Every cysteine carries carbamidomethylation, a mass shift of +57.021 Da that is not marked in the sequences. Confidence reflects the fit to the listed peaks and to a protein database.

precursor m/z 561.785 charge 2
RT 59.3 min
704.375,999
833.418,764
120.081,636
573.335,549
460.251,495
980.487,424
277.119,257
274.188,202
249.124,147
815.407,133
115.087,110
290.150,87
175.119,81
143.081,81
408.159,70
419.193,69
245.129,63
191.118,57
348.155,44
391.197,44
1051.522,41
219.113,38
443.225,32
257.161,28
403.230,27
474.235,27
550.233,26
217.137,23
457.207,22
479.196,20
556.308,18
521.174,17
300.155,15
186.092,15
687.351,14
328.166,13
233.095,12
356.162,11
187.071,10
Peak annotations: 175.12 = y1 +R, 274.19 = y2 +V, 403.23 = y3 +E, 460.25 = y4 +G, 573.34 = y5 +I, 704.38 = y6 +M, 833.42 = y7 +E, 980.49 = y8 +F, 1051.52 = y9 +A, 143.08 = b2 +AA, 290.15 = b3 +F, 419.19 = b4 +E, 550.23 = b5 +M, 257.16 = y2-NH3, 443.23 = y4-NH3, 556.31 = y5-NH3, 687.35 = y6-NH3, 815.41 = y7-H2O, 115.09 = a2, 391.20 = a4, 187.07 = internal-GE, 191.12 = internal-AF-CO, 219.11 = internal-AF, 249.12 = internal-FE-CO, 277.12 = internal-FE, 300.16 = internal-IGE, 348.16 = internal-AFE, 408.16 = internal-FEM, 479.20 = internal-AFEM, 120.08 = imm. F
Putative IDs:
1) AAFEMIGEVR, probability 0.99
Mods: none | Chemical formula: C49H79N13O15S | Monoisotopic mass: 1121.5539 Da | Explained intensity: 96% | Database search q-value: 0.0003

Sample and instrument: Protease: trypsin. The experiment used Orbitrap Exploris 480 as its mass spectrometer.